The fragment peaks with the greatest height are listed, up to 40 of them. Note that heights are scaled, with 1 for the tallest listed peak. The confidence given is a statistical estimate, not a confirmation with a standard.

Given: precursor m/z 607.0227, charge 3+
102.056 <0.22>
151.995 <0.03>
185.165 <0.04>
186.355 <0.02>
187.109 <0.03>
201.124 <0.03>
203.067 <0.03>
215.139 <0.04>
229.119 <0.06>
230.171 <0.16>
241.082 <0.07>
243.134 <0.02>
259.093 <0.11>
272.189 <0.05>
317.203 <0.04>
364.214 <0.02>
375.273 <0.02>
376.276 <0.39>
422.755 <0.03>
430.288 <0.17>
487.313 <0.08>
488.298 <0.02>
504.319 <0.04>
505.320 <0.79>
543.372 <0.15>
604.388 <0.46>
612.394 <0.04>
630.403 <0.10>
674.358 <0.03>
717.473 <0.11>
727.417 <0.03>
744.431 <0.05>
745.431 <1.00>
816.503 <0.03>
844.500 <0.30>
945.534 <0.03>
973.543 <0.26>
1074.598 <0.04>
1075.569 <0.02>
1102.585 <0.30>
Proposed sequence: [TMT6plex]-SLLSDVEELVEK[TMT6plex]
Confidence: 99%
Other contenders: none
PTMs: a TMT 6/10/11-plex tag on the N-terminus and a TMT 6/10/11-plex tag on K12; Matched intensity: 92%; Cleavages seen: 11 of 11; Precursor neutral mass: 1818.046 Da
Ions assigned: y1 at 376.28, y2 at 505.32, y3 at 604.39, y4 at 717.47, b1 at 317.20, b2 at 430.29, b3 at 543.37, b4 at 630.40, b5 at 745.43, b6 at 844.50, b7 at 973.54, b8 at 1102.59, y2-H2O at 487.31, b4-H2O at 612.39, b5-H2O at 727.42, a6 at 816.50, a8 at 1074.60, internal LS at 201.12, internal SD at 203.07, internal EL-CO at 215.14, internal VE at 229.12, internal EE-H2O at 241.08, internal EL at 243.13, internal EE at 259.09, Imm-E at 102.06, tag ion at 230.17

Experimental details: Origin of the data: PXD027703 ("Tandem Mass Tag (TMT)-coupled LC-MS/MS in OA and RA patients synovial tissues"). Taxonomy: Homo sapiens. Experimental condition: run type: fraction series; material: synovial tissue; mixed groups: rheumatoid arthritis pools and osteoarthritis pools; extract: high pH reversed-phase peptide fraction. Proteins were digested with trypsin. MS2 spectra: HCD, acquired on Q Exactive.